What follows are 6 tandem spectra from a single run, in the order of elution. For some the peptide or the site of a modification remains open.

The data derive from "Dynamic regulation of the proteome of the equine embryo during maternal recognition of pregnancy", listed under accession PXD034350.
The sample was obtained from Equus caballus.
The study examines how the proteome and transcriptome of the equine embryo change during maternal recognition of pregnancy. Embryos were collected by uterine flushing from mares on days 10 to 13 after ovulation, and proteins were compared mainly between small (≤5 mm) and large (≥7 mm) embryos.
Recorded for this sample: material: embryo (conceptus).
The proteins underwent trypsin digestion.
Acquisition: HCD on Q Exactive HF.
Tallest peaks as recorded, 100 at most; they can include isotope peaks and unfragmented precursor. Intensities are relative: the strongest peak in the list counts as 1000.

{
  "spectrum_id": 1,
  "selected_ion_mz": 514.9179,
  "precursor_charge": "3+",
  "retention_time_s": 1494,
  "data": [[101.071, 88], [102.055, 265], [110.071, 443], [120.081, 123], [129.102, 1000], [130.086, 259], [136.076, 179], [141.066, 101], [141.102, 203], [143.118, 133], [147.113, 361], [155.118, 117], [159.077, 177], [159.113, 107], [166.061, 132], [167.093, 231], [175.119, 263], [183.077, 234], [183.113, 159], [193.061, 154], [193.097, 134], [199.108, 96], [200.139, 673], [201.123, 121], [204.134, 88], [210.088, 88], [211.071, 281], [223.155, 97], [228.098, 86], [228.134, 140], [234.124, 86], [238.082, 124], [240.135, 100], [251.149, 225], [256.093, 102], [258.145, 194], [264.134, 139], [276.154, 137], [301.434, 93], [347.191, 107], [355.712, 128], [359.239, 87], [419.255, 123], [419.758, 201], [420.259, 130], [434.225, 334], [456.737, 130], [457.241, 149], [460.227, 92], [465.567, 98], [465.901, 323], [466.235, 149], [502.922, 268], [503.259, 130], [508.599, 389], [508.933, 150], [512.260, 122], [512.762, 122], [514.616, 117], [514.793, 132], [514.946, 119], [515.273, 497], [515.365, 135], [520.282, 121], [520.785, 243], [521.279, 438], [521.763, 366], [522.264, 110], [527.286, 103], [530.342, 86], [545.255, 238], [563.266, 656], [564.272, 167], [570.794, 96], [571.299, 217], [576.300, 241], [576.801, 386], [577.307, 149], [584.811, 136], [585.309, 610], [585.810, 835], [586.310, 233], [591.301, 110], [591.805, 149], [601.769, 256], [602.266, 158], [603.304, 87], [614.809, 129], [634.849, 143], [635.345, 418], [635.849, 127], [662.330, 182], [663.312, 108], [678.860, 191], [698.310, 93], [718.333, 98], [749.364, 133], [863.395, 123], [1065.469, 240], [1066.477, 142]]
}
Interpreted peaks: 102.055: immonium E; 110.071: immonium H; 129.102: y1-H2O; 130.086: y1-NH3; 147.113: y1; 200.139: a2; 228.134: b2; 258.145: y2-H2O; 276.154: y2; 347.191: y3; 434.225: y4; 545.255: y5-H2O; 563.266: y5; 564.272: y5+i; 601.769: y11(2+); 602.266: y11(2+)+i; 662.330: y6; 749.364: y7; 863.395: b8-H2O; 1065.469: y10; 1066.477: y10+i
Interpretation: NIIHGSD[Carbamidomethyl]SVESAEK, 30%; or NIIH[Carbamidomethyl]GSDSVESAEK, 30%
The peaks do not settle the modification site.

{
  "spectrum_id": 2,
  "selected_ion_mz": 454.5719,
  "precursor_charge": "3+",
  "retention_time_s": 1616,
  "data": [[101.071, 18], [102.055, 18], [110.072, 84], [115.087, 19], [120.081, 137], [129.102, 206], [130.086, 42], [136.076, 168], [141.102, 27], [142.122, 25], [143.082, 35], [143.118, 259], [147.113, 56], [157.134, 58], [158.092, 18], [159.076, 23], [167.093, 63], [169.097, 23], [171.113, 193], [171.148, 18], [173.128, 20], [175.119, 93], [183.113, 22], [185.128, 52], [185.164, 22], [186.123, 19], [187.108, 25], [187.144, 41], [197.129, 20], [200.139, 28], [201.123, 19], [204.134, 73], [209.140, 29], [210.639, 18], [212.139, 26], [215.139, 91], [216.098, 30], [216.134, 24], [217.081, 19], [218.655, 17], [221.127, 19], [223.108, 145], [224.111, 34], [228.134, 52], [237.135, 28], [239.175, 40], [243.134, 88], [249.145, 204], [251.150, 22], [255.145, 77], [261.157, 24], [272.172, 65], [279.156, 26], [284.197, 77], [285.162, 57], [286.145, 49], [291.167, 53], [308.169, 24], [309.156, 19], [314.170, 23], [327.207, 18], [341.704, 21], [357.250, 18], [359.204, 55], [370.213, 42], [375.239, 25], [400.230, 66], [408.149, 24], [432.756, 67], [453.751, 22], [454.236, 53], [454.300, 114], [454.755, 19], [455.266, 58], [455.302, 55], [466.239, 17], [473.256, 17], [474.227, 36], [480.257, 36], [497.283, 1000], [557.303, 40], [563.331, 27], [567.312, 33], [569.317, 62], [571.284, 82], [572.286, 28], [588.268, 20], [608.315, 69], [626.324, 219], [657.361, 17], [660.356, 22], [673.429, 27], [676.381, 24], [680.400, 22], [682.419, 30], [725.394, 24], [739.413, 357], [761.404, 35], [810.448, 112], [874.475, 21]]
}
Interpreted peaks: nothing assigned
Interpretation: unknown

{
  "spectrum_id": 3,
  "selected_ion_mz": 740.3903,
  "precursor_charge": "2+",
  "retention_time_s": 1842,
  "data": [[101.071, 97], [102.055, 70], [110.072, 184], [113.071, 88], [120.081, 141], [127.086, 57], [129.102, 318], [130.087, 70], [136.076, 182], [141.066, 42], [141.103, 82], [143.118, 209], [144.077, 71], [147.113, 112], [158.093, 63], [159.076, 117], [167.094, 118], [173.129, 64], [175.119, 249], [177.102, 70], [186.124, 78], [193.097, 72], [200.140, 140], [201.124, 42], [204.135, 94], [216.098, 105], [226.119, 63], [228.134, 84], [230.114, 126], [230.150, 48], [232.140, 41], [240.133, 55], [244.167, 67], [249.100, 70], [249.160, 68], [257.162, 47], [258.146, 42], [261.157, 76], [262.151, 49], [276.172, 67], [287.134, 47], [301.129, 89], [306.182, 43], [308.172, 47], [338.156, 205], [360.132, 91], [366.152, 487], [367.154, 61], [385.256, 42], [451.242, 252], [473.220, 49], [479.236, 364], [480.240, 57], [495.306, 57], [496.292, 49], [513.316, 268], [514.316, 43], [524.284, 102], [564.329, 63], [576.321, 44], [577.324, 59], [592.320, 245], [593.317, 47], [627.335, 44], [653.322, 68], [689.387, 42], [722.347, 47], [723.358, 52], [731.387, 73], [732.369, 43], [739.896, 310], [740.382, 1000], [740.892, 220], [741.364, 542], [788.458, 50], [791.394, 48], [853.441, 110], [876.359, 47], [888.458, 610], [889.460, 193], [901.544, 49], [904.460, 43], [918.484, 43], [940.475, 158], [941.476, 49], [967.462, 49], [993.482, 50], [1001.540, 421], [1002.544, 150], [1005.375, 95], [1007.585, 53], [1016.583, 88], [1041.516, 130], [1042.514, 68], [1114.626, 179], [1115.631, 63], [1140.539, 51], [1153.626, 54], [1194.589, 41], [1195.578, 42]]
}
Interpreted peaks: 101.071: immonium Q; 110.072: immonium H; 136.076: immonium Y; 144.077: a2; 158.093: y1-NH3; 175.119: y1; 308.172: int GHI; 338.156: a4; 366.152: b4; 367.154: b4+i; 385.256: y3; 451.242: a5; 479.236: b5; 480.240: b5+i; 495.306: y4-H2O; 496.292: y4-NH3; 513.316: y4; 514.316: y4+i; 564.329: a6; 592.320: b6; 731.387: precursor-H2O(2+); 888.458: y7; 889.460: y7+i; 967.462: b9; 1001.540: y8; 1002.544: y8+i; 1114.626: y9; 1115.631: y9+i
Interpretation: [Carbamidomethyl]-GGGHILPYDQPLR, 55%; or GGGH[Carbamidomethyl]ILPYDQPLR, 15%
The peaks do not settle the modification site.

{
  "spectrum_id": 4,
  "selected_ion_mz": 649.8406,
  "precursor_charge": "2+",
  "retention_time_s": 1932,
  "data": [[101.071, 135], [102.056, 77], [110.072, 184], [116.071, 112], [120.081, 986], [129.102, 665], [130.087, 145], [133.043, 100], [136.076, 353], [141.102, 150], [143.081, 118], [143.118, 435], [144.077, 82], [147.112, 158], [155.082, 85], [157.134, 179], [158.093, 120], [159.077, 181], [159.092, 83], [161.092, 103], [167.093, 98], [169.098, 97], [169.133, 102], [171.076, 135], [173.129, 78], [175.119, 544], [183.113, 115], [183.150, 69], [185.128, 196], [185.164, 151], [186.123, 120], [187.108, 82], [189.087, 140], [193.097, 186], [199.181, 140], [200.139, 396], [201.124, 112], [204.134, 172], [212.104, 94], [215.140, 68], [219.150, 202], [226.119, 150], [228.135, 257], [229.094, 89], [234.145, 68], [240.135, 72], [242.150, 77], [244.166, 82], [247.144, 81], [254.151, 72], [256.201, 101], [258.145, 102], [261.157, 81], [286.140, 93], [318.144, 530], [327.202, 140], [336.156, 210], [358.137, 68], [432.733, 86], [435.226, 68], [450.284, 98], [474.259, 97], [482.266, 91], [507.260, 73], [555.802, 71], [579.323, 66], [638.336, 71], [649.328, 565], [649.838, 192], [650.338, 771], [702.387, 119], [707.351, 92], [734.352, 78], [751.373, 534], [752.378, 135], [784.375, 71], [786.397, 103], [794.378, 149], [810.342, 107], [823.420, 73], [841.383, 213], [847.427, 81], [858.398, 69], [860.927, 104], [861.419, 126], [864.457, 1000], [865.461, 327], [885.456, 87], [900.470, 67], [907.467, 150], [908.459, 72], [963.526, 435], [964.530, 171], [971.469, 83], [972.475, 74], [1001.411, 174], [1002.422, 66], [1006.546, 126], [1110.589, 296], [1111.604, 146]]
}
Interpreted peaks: 102.056: immonium E; 120.081: immonium F; 158.093: y1-NH3; 161.092: a2; 171.076: b2-H2O; 175.119: y1; 189.087: b2; 318.144: b3-H2O; 336.156: b3; 432.733: y6(2+); 435.226: b4; 450.284: y3; 482.266: y7(2+); 555.802: y8(2+); 579.323: y4; 649.838: precursor(2+); 734.352: y5-NH3; 751.373: y5; 752.378: y5+i; 847.427: y6-NH3; 864.457: y6; 865.461: y6+i; 963.526: y7; 964.530: y7+i; 1110.589: y8
Interpretation: STFVLD[Carbamidomethyl]EFKR, 70%

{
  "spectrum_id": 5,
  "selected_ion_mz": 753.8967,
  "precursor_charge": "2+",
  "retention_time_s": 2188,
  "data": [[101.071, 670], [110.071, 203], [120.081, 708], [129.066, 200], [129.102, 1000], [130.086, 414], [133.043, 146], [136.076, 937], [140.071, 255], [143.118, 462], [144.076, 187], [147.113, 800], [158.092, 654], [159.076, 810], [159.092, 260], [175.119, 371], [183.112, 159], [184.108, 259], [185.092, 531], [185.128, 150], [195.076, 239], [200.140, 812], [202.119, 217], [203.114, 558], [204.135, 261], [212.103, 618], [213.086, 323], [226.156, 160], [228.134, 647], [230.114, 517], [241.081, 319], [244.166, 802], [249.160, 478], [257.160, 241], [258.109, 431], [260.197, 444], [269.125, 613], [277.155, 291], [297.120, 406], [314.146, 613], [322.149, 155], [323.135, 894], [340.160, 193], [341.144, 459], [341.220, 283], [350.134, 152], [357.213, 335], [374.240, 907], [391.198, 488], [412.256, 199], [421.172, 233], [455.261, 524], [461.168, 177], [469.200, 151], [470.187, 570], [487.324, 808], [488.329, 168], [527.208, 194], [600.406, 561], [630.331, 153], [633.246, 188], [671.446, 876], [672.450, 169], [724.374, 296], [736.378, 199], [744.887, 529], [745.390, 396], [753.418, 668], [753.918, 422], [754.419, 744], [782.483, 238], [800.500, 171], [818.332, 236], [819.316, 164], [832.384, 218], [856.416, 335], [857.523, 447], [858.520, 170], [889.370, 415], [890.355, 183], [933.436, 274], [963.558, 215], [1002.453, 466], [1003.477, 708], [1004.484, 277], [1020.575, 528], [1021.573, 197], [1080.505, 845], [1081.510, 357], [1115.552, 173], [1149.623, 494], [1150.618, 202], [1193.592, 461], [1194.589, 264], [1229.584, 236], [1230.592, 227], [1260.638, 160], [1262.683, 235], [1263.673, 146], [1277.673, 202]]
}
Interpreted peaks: 101.071: a1; 129.102: y1-H2O; 130.086: y1-NH3; 136.076: immonium Y; 147.113: y1; 202.119: a2; 212.103: b2-H2O; 213.086: b2-NH3; 230.114: b2; 260.197: y2; 340.160: b3-H2O; 341.144: b3-NH3; 341.220: int LLN; 357.213: y3-NH3; 374.240: y3; 412.256: int ALLN; 421.172: int QEY; 469.200: b4-H2O; 470.187: b4-NH3; 487.324: y4; 488.329: y4+i; 600.406: y5; 630.331: y10-H2O(2+); 633.246: b5-NH3; 671.446: y6; 672.450: y6+i; 744.887: precursor-H2O(2+); 745.390: precursor-H2O(2+)+i; 818.332: b6-H2O; 819.316: b6-NH3; 889.370: b7-H2O; 890.355: b7-NH3; 1002.453: b8-H2O; 1020.575: y8; 1021.573: y8+i; 1149.623: y9; 1150.618: y9+i; 1229.584: b10-H2O; 1230.592: b10-H2O+i; 1260.638: y10-NH3; 1277.673: y10
Interpretation: QTQEYE[Carbamidomethyl]ALLNIK, 75%

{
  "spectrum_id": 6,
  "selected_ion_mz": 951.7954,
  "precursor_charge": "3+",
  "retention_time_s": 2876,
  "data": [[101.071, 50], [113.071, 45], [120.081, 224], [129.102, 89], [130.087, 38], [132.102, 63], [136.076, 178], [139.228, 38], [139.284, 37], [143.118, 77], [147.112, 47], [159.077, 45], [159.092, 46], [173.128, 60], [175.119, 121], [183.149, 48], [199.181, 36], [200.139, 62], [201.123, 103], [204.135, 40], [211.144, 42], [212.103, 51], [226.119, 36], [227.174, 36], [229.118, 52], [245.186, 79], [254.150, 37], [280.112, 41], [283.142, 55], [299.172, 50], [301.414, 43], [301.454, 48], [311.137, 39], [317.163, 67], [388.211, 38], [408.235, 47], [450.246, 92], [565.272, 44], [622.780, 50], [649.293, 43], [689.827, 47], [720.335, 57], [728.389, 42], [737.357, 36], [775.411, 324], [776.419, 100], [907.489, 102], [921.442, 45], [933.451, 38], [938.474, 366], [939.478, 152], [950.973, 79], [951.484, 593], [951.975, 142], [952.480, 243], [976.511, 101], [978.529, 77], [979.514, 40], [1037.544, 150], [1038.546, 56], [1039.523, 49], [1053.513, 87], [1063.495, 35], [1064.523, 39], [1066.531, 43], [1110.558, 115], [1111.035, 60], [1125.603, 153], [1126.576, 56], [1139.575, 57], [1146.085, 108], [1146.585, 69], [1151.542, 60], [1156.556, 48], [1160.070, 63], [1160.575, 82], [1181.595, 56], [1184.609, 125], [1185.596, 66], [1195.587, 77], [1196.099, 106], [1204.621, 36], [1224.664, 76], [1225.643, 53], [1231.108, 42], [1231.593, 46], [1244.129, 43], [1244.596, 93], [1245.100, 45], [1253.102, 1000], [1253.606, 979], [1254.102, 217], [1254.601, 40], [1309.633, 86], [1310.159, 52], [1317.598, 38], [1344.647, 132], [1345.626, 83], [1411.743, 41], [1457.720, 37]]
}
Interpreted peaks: nothing assigned
Interpretation: no confident match